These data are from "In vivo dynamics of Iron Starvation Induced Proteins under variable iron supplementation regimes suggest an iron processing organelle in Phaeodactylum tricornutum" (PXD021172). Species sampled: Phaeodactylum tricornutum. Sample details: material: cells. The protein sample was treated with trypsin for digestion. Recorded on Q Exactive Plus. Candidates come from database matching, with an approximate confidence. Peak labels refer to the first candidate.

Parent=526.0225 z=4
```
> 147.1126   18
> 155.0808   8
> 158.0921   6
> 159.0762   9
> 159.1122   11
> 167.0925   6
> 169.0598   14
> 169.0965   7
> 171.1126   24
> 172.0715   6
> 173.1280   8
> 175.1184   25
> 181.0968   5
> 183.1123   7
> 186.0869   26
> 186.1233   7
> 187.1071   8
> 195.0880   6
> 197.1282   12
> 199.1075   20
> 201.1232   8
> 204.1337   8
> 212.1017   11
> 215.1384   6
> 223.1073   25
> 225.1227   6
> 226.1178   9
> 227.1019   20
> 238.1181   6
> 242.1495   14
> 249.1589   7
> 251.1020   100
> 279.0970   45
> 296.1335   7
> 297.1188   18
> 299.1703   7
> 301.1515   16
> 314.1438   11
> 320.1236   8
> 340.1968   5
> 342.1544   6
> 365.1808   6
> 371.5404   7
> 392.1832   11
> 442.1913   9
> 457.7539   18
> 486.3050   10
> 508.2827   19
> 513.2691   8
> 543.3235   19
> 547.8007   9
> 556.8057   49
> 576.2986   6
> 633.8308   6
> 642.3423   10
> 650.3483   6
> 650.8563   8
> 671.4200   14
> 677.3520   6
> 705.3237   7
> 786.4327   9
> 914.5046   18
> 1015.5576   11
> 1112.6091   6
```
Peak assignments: 147.1126 = y1 | 543.3235 = y4 | 671.4200 = y5 | 786.4327 = y6 | 914.5046 = y8 | 457.7539 = y8 2+ | 1015.5576 = y9 | 508.2827 = y9 2+ | 1112.6091 = y10 | 556.8057 = y10 2+ | 371.5404 = y10 3+ | 642.3423 = y12 2+ | 279.0970 = b2 | 392.1832 = b3 | 705.3237 = b6 | 547.8007 = y10-H2O 2+ | 633.8308 = y12-NH3 2+ | 251.1020 = a2 | 158.0921 = internal QG-CO | 159.0762 = internal TG | 171.1126 = internal IG | 172.0715 = internal GN | 181.0968 = internal PT-H2O | 186.0869 = internal QG | 199.1075 = internal PT | 212.1017 = internal NP | 242.1495 = internal LQ | 299.1703 = internal LQG | 314.1438 = internal QGQ | 340.1968 = internal KPN | 442.1913 = internal PTGAD
First choice: DYLQGQIGNPTGADKPNK[+57.0215]K 40%; or DYLQGQIGNPTGADKPNKK[+57.0215] 15%; or DYLQGQIGNPTGADK[+57.0215]PNKK 15%